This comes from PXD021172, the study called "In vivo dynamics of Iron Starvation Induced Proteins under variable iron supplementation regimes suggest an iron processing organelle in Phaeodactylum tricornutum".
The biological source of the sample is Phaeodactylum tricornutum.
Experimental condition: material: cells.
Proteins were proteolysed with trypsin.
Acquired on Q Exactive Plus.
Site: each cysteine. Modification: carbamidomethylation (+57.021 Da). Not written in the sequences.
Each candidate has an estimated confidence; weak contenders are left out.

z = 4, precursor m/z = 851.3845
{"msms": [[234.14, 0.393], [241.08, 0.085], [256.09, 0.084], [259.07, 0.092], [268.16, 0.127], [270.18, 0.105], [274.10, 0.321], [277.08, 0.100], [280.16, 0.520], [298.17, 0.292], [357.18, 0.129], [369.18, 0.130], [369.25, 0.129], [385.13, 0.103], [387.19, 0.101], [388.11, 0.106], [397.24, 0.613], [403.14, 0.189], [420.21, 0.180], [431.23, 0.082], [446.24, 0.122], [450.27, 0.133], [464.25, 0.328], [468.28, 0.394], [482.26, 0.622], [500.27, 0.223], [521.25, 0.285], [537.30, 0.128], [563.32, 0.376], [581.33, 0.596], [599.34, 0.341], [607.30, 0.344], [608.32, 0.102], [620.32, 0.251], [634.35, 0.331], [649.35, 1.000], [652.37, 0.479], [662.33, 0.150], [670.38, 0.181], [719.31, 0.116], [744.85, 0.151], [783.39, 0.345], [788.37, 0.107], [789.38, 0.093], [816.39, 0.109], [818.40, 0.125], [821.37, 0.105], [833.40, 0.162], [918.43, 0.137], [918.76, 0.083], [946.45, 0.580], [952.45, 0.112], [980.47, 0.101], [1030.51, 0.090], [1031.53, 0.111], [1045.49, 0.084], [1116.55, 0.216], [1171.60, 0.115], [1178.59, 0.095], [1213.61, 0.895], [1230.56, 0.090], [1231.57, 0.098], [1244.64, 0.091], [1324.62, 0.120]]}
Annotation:
y2 234.14
b3-18 256.09
internal-PGI 268.16
b3 274.10
b4-18 385.13
internal-VTGE 387.19
b4 403.14
y4 420.21
internal-PGIY 431.23
y5 521.25
y11(2+) 607.30
y6 620.32
y12-18(2+) 662.33
y7 783.39
y8 946.45
y10 1116.55
y11 1213.61
y23-17(2+) 1324.62
Best candidate: SGEEM[Oxidation]TSLDDYVGRM[Oxidation]DDKQPGIYYVTGESK 90%
Mass error: +5.1 ppm | Share of listed intensity explained: 33% | Backbone bonds with an ion: 10 of 29 | Precursor neutral mass: 3401.509 Da